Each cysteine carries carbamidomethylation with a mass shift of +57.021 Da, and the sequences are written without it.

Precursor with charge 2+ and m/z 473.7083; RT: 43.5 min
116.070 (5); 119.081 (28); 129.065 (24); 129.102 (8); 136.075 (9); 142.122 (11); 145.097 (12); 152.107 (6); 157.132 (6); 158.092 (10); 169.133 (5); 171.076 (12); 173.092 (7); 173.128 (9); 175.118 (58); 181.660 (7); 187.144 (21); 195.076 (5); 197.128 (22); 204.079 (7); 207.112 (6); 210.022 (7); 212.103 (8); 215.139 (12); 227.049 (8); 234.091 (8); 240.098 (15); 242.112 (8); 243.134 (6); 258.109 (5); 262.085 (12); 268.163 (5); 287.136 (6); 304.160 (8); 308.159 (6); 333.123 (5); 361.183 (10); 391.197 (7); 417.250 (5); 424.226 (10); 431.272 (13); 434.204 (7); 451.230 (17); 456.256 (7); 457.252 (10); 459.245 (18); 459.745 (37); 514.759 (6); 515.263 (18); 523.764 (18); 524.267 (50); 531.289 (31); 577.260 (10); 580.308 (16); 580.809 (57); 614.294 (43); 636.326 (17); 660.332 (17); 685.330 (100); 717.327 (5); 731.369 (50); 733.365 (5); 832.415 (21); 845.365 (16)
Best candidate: TCAYFER (almost certain, 99%)
Mods: only the fixed ones; Calculated mass: 945.4015 Da; Mass error: +0.6 ppm; Intensity explained: 29%; Measured neutral mass: 945.402 Da; Peptide ends: one end was not made by the enzyme; Residues whose order the peaks leave open: none
Marked peaks: 175.118: y1 | 304.160: y2 | 451.230: y3 | 614.294: y4 | 685.330: y5 | 845.365: y6 | 262.085: b2 | 333.123: b3 | 158.092: y1-17 | 287.136: y2-17 | 434.204: y3-17 | 234.091: a2 | 136.075: immonium Y

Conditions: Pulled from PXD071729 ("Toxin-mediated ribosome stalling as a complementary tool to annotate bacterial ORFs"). The sample comes from Mycobacterium tuberculosis H37Rv. Digestion protease: trypsin. Instrument = Orbitrap Eclipse.